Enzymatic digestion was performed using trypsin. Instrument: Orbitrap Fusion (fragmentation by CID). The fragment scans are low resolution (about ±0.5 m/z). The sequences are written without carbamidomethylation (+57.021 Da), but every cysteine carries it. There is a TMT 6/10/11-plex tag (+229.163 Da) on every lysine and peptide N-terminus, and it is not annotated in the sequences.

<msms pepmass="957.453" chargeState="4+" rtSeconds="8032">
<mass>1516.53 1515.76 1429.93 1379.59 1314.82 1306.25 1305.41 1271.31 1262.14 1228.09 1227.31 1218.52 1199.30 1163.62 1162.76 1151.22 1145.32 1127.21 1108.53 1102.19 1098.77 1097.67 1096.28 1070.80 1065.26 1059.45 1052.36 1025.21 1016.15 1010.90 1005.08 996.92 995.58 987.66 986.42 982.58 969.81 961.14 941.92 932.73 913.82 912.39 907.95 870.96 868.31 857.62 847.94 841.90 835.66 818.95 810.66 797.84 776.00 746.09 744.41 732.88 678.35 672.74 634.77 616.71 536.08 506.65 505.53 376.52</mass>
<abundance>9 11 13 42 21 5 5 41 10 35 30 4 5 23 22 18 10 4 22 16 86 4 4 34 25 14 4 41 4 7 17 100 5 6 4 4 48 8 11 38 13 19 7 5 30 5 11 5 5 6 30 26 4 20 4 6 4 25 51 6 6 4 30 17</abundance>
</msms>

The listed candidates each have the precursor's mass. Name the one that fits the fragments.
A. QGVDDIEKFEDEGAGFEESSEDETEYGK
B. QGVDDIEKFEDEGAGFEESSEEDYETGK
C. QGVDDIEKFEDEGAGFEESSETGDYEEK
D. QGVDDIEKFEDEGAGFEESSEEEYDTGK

C fits best.

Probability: 99%
Peak annotations: 376.52 is y1, 505.53 is y2, 634.77 is y3, 797.84 is y4, 969.81 is y6, 1070.80 is y7, 536.08 is y7²⁺, 982.58 is y16²⁺, 857.62 is b6, 672.74 is b8²⁺, 746.09 is b9²⁺, 810.66 is b10²⁺, 868.31 is b11²⁺, 932.73 is b12²⁺, 961.14 is b13²⁺, 996.92 is b14²⁺, 1025.21 is b15²⁺, 1098.77 is b16²⁺, 1271.31 is b19²⁺, 1314.82 is b20²⁺, 1379.59 is b21²⁺, 1429.93 is b22²⁺, 1515.76 is b24²⁺, 616.71 is y3-H2O, 506.65 is y2 iso1